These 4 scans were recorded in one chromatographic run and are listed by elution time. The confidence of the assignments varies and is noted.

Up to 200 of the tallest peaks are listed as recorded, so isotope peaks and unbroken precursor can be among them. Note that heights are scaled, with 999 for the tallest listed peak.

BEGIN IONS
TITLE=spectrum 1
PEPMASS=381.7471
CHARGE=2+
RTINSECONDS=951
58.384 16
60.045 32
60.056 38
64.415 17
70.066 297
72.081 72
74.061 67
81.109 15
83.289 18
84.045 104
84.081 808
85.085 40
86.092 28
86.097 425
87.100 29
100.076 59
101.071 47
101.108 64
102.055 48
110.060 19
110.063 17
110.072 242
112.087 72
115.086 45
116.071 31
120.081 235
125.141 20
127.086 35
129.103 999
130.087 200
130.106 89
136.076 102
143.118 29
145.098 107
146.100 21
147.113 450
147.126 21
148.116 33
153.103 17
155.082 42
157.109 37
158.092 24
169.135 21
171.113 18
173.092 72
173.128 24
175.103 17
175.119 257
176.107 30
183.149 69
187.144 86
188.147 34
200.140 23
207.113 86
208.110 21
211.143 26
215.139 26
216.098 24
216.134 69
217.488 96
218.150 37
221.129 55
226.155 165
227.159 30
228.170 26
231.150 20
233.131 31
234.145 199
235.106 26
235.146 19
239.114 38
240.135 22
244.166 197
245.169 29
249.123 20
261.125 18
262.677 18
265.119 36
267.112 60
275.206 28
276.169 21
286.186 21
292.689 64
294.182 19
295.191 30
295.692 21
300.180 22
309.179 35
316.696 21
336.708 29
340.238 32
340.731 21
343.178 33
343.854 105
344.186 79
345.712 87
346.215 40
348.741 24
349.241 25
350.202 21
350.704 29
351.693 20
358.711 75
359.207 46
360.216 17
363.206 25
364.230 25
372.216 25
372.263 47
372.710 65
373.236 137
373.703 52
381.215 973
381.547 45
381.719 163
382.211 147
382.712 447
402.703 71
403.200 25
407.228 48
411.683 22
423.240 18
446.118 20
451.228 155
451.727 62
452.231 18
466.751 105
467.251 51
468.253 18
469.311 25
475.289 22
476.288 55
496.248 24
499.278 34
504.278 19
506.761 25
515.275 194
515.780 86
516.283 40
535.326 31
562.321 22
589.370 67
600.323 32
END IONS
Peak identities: no assignments
Leading candidate: unassigned

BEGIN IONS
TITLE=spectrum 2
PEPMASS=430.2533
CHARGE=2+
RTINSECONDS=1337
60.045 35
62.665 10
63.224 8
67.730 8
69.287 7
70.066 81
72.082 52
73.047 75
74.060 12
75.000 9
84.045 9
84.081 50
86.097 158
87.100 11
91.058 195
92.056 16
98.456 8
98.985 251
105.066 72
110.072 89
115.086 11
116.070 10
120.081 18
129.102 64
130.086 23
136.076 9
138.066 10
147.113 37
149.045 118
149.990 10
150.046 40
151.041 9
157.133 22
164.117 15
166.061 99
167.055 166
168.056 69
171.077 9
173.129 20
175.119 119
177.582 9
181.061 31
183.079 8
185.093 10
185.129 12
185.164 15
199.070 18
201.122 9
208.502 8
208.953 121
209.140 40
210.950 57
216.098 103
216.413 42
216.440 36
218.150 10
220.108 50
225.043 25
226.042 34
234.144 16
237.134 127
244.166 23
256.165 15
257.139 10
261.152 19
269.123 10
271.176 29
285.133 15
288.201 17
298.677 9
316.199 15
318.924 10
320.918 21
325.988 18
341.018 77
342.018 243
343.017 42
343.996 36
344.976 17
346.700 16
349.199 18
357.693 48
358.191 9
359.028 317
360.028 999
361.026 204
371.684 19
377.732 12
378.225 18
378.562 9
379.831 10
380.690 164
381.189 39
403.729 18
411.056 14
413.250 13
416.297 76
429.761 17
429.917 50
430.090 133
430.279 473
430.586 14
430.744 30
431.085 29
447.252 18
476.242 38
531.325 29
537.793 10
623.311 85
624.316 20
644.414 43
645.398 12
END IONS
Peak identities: 147.113 is y1; 416.297 is y3; 531.325 is y4; 644.414 is y5; 216.098 is b2; 129.102 is y1-H2O; 130.086 is y1-NH3; 377.732 is y6-H2O^2+; 378.225 is y6-NH3^2+; 199.070 is b2-NH3; 60.045 is a1; 84.045 is immonium Q-NH3; 84.081 is immonium K-NH3; 86.097 is immonium L/I; 87.100 is immonium L/I iso1
Leading candidate: SQIDLRK
ID confidence: low, 40%

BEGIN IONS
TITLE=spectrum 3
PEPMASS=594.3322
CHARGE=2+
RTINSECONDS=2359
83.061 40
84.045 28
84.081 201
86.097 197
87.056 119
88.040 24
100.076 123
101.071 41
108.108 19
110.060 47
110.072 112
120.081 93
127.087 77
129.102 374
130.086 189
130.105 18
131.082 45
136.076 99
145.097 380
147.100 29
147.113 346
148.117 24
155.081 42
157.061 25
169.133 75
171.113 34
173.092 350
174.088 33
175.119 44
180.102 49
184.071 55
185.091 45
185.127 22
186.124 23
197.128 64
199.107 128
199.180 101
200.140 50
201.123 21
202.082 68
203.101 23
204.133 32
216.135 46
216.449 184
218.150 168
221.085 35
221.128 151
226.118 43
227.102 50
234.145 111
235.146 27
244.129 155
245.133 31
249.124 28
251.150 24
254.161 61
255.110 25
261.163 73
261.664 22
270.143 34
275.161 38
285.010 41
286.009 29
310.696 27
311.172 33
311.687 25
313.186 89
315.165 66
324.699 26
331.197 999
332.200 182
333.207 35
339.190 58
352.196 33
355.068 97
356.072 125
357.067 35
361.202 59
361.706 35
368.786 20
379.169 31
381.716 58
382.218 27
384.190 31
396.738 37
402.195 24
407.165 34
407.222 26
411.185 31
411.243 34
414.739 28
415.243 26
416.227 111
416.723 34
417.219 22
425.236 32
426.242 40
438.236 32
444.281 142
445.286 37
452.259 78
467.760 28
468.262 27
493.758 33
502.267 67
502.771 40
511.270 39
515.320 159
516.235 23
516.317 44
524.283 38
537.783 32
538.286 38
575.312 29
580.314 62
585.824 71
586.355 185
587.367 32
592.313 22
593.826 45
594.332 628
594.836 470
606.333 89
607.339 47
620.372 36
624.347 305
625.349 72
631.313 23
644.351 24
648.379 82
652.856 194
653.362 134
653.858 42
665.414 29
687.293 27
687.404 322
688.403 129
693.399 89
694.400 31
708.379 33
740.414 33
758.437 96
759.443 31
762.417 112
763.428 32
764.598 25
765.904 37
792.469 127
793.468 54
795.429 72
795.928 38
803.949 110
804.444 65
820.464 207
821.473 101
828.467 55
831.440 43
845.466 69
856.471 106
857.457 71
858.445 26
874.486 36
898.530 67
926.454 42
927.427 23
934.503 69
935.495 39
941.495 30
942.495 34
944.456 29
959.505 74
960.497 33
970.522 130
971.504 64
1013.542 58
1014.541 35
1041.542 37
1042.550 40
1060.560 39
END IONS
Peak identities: no assignments
Leading candidate: unassigned
Several fragments fit a peptide of similar m/z: ATPRPTPVNSATAALPSK [z=3] - 147.113 is y1; 173.092 is b2; 234.145 is y2; 270.143 is b3; 331.197 is y3; 444.281 is y4; 515.320 is y5; 586.355 is y6; 624.347 is b6; 687.404 is y7; 758.437 is y8; 820.464 is b8

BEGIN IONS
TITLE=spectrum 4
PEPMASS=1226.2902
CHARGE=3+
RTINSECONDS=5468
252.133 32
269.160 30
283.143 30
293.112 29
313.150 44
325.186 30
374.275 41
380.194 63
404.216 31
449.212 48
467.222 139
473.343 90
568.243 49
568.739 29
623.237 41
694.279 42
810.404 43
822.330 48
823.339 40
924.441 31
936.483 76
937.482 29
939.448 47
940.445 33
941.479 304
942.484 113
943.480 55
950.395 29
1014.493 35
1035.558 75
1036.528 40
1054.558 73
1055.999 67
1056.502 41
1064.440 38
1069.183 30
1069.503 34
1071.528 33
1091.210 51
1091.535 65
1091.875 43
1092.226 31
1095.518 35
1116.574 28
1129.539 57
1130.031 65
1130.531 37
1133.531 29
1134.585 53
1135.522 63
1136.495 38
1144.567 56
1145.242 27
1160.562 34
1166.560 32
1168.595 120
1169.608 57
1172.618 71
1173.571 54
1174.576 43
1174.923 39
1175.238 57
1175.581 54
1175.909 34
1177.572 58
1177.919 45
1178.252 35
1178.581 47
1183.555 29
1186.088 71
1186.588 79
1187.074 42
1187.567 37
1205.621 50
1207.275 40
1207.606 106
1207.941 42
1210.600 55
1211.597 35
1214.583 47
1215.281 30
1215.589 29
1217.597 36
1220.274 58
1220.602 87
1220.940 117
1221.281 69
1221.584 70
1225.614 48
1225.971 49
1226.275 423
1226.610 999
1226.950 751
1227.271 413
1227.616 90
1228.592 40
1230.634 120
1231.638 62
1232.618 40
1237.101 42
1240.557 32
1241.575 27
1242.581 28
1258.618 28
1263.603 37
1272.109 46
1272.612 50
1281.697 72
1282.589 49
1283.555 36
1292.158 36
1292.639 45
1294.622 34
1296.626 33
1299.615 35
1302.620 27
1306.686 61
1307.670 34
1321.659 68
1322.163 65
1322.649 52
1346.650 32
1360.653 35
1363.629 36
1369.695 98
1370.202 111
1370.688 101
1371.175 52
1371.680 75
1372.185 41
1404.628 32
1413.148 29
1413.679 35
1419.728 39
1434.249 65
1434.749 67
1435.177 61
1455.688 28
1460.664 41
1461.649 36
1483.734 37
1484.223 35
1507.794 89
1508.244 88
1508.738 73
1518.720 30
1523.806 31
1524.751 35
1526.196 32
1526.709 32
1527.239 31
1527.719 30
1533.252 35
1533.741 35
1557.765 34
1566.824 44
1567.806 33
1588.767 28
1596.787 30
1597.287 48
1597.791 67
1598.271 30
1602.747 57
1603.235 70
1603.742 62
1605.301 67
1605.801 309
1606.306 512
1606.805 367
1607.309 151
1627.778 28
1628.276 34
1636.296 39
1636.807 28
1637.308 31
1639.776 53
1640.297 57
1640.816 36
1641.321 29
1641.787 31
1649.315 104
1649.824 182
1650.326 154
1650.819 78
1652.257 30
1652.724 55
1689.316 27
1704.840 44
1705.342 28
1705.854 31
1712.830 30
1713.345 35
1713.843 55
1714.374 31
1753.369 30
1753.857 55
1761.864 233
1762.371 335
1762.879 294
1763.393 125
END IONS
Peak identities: 374.275 is y3; 473.343 is y4; 936.483 is y9; 1035.558 is y10; 1306.686 is y13; 1566.824 is y15; 1369.695 is y25^2+; 1434.249 is y26^2+; 1507.794 is y27^2+; 1605.801 is y29^2+; 1649.315 is y30^2+; 1761.864 is y32^2+; 1174.923 is y32^3+; 1207.275 is y33^3+; 252.133 is b3; 380.194 is b4; 467.222 is b5; 810.404 is b8; 939.448 is b9; 1258.618 is b12; 1055.999 is b19^2+; 1129.539 is b20^2+; 1186.088 is b21^2+; 1272.109 is b23^2+; 1321.659 is b24^2+; 1602.747 is b30^2+; 1652.257 is b31^2+; 1596.787 is y29-H2O^2+; 1704.840 is y31-NH3^2+; 1753.369 is y32-NH3^2+; 449.212 is b5-H2O; 1177.572 is b21-NH3^2+; 1263.603 is b23-NH3^2+; 1220.274 is precursor-H2O^3+; 313.150 is int. PQS; 937.482 is y9 iso1; 940.445 is b9 iso1; 1056.502 is b19^2+ iso1; 1130.031 is b20^2+ iso1; 1130.531 is b20^2+ iso2; 1186.588 is b21^2+ iso1; 1207.606 is y33^3+ iso1; 1207.941 is y33^3+ iso2; 1220.602 is precursor-H2O^3+ iso1; 1220.940 is precursor-H2O^3+ iso2; 1221.281 is precursor-H2O^3+ iso3; 1272.612 is b23^2+ iso1; 1322.163 is b24^2+ iso1; 1370.202 is y25^2+ iso1; 1434.749 is y26^2+ iso1; 1597.287 is y29-H2O^2+ iso1; 1597.791 is y29-H2O^2+ iso2; 1606.306 is y29^2+ iso1; 1606.805 is y29^2+ iso2; 1607.309 is y29^2+ iso3; 1649.824 is y30^2+ iso1; 1650.326 is y30^2+ iso2; 1650.819 is y30^2+ iso3; 1705.342 is y31-NH3^2+ iso1; 1705.854 is y31-NH3^2+ iso2; 1753.857 is y32-NH3^2+ iso1; 1762.371 is y32^2+ iso1; 1762.879 is y32^2+ iso2; 1763.393 is y32^2+ iso3
Leading candidate: GPPQSPVFEGVYNNSRMLHFLTAVVGSTCDVKVK
ID confidence: fairly high, 90%
Modifications: none; Error: -1.5 ppm; Organism: Mus musculus; Order not shown by the fragments: P6-V7, G10-Y12, N13-H19, T22-A23, G26-D30, K32-K34

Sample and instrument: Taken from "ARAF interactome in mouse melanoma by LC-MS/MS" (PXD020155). The specimen is from Mus musculus. Recorded for this sample: strain: NRAS-mutated mouse melanoma cells; material: cultured melanoma cells; medium: HAM F-12 with 10% fetal bovine serum; extract: anti-ARAF immunoprecipitation, on-bead tryptic digest. Proteolysis: trypsin. How were the spectra acquired? On Q Exactive HF-X, using HCD.